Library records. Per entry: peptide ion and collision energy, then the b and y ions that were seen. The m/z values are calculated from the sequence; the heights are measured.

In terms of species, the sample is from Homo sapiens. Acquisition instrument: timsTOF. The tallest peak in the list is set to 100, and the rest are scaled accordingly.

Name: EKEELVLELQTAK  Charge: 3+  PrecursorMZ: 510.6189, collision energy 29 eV
387.187 38 b3
447.256 27 y4
516.230 36 b4
560.340 55 y5
606.330 29 b10++
629.314 54 b5
689.383 100 y6
728.383 33 b6
802.467 27 y7
841.467 21 b7
901.535 22 y8
970.509 23 b8

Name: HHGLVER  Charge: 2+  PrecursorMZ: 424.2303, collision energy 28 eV
175.119 59 y1
275.125 42 b2
304.162 52 y2
403.230 48 y3
445.231 40 b4
516.314 30 y4
573.336 71 y5
710.394 100 y6

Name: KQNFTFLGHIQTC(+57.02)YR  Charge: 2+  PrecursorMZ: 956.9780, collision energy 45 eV
518.272 80 b4
619.320 57 b5
727.319 100 y5
766.388 59 b6
840.403 25 y6
879.472 25 b7
1034.484 83 y8
1147.568 63 y9
1186.637 38 b10
1294.636 87 y10

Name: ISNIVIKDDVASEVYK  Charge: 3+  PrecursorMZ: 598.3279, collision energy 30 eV
315.166 53 b3
409.245 23 y3
428.250 36 b4
527.319 77 b5
577.290 74 y10++
625.319 77 y5
633.832 79 y11++
640.403 72 b6
683.367 93 y12++
696.356 67 y6
739.909 36 y13++
795.425 40 y7
796.930 100 y14++
840.446 80 y15++
883.525 30 b8
910.452 54 y8
998.552 20 b9
1025.479 9 y9
1097.620 27 b10
1153.573 31 y10
1266.658 31 y11